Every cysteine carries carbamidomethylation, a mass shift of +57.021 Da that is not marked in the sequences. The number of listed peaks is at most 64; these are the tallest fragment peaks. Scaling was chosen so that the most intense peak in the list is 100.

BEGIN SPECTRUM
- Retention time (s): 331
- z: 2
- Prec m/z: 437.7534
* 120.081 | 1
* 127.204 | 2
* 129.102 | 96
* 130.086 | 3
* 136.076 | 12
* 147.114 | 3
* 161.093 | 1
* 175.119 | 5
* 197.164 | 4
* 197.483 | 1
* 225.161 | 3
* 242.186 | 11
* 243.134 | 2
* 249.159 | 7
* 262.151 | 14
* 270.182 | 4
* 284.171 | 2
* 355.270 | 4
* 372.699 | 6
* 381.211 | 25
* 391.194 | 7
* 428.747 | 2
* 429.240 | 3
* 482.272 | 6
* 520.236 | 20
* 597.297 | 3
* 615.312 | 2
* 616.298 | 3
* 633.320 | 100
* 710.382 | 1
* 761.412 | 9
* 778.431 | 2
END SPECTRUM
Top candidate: LKLEESR
Estimated probability: 0.90
Monoisotopic mass: 873.4920 Da
Precursor error: +0.3 ppm
Share of listed intensity explained: 59%
Backbone bonds with an ion: 6 of 6
Ion assignments: 633.320 y5, 381.211 y6++, 520.236 y4, 262.151 y2, 242.186 b2, 761.412 y6, 391.194 y3, 372.699 y6-NH3++, 175.119 y1, 355.270 b3, 429.240 parent-NH3++, 225.161 b2-NH3, 616.298 y5-NH3, 615.312 y5-H2O, 428.747 parent-H2O++, 243.134 int. LE

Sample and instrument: The protease here was trypsin. Fragment ions were generated by HCD.